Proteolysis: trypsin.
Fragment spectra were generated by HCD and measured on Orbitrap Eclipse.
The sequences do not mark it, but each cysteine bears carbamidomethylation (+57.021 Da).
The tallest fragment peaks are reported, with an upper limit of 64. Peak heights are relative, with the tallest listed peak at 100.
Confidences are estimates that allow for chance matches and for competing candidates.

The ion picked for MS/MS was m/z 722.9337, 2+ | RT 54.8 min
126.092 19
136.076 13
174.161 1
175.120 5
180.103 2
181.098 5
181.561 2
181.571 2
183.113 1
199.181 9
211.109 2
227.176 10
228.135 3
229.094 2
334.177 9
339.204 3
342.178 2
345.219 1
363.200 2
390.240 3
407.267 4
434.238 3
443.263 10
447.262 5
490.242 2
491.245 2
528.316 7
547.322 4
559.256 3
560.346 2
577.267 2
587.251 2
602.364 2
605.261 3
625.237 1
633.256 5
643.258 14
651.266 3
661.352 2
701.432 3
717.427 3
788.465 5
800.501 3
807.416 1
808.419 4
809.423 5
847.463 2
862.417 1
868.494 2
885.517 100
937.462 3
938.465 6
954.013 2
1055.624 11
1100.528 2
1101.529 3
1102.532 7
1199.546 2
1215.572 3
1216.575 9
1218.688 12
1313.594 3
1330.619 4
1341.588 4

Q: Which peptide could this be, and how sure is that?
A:
#1 LLYK[Acetyl]PAK[Acetyl]IASTR (0.90)

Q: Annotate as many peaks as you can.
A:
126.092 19 imm K(ac)-NH3
136.076 13 imm Y
174.161 1 ?
175.120 5 y1
180.103 2 ?
181.098 5 ?
181.561 2 ?
181.571 2 ?
183.113 1 ?
199.181 9 a2
211.109 2 ?
227.176 10 b2
228.135 3 ?
229.094 2 ?
334.177 9 int YK[Acetyl]
339.204 3 int K[Acetyl]PA
342.178 2 ?
345.219 1 ?
363.200 2 y3
390.240 3 b3
407.267 4 ?
434.238 3 y4
443.263 10 y8++
447.262 5 int LYK[Acetyl]
490.242 2 ?
491.245 2 ?
528.316 7 y9++
547.322 4 y5
559.256 3 ?
560.346 2 b4
577.267 2 ?
587.251 2 ?
602.364 2 ?
605.261 3 ?
625.237 1 ?
633.256 5 ?
643.258 14 ?
651.266 3 ?
661.352 2 ?
701.432 3 ?
717.427 3 y6
788.465 5 y7
800.501 3 ?
807.416 1 ?
808.419 4 ?
809.423 5 ?
847.463 2 ?
862.417 1 ?
868.494 2 y8-NH3
885.517 100 y8
937.462 3 ?
938.465 6 ?
954.013 2 ?
1055.624 11 y9
1100.528 2 ?
1101.529 3 ?
1102.532 7 ?
1199.546 2 ?
1215.572 3 ?
1216.575 9 ?
1218.688 12 y10
1313.594 3 ?
1330.619 4 ?
1341.588 4 ?

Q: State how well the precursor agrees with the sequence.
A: +5.5 ppm, based on a calculated m/z of 722.9298.

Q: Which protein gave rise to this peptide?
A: ATP-dependent RNA helicase DRS1 (DRS1, P32892), residues 293 to 304.

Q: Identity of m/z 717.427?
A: m/z 717.427 is y6: the last 6 residues (KIASTR), charge 1+.

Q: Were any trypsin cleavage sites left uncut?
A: None.